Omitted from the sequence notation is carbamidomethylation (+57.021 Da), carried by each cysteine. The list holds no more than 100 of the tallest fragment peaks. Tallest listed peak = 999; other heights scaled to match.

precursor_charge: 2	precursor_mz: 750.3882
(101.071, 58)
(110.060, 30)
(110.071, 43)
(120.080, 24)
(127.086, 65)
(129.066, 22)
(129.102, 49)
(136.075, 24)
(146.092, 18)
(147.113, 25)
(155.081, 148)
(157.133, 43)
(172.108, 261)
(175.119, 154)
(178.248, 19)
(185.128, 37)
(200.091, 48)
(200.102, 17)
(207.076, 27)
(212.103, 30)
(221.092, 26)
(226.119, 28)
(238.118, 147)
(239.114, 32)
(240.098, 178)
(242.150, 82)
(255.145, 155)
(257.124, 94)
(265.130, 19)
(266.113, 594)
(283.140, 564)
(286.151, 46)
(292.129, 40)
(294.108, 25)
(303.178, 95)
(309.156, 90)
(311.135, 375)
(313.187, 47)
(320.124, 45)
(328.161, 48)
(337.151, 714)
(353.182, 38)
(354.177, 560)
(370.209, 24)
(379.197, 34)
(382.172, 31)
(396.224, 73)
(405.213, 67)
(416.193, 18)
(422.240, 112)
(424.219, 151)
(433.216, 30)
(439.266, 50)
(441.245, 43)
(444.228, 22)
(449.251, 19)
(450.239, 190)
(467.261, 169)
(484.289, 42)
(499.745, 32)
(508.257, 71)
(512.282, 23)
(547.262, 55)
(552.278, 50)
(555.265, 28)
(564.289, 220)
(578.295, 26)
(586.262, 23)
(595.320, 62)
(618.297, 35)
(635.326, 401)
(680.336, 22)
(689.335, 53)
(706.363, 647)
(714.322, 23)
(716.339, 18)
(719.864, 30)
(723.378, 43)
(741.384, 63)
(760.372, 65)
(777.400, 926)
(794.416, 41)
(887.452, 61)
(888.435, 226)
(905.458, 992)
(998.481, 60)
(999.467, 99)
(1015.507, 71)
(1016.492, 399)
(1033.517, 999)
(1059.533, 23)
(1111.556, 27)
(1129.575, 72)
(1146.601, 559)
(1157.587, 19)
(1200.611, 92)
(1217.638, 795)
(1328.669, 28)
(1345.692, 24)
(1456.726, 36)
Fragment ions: 175.119: y1+ +R | 303.178: y2+ +Q | 564.289: y4+ +NF | 635.326: y5+ +A | 706.363: y6+ +A | 777.400: y7+ +A | 905.458: y8+ +Q | 1033.517: y9+ +Q | 1146.601: y10+ +L | 1217.638: y11+ +A | 1345.692: y12+ +Q | 155.081: b1+ +[Delta:H(2)C(2)]-Q | 283.140: b2+ +Q | 354.177: b3+ +A | 467.261: b4+ +L | 595.320: b5+ +Q | 723.378: b6+ +Q | 794.416: b7+ +A | 286.151: y2-NH3+ | 433.216: y3-NH3+ | 547.262: y4-NH3+ | 618.297: y5-NH3+ | 689.335: y6-NH3+ | 760.372: y7-NH3+ | 888.435: y8-NH3+ | 1016.492: y9-NH3+ | 1129.575: y10-NH3+ | 1200.611: y11-NH3+ | 1328.669: y12-NH3+ | 265.130: b2-H2O+ | 266.113: b2-NH3+ | 337.151: b3-NH3+ | 449.251: b4-H2O+ | 578.295: b5-NH3+ | 127.086: a1+ | 255.145: a2+ | 439.266: a4+ | 741.384: prec-H2O++ | 157.133: int. AL-CO | 172.108: int. QA-CO | 185.128: int. AL | 200.102: int. QA | 242.150: int. LQ | 257.124: int. QQ | 313.187: int. QAL | 328.161: int. QQA | 370.209: int. LQQ | 441.245: int. QALQ | 101.071: imm(Q) | 120.080: imm(F)
ID: [Delta:H(2)C(2)]-QQALQQAAANFQR
Confidence in the match: fairly high, 90%
Modified residues: an acetaldehyde adduct on the N-terminus | Calculated monoisotopic mass: 1498.7641 Da | Bonds covered: 11 of 12 | Stretches of unproven order: N10-F11

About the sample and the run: Taxon: Prevotella intermedia ATCC 25611 = DSM 20706. The digesting enzyme was trypsin. Instrument = Orbitrap Fusion Lumos.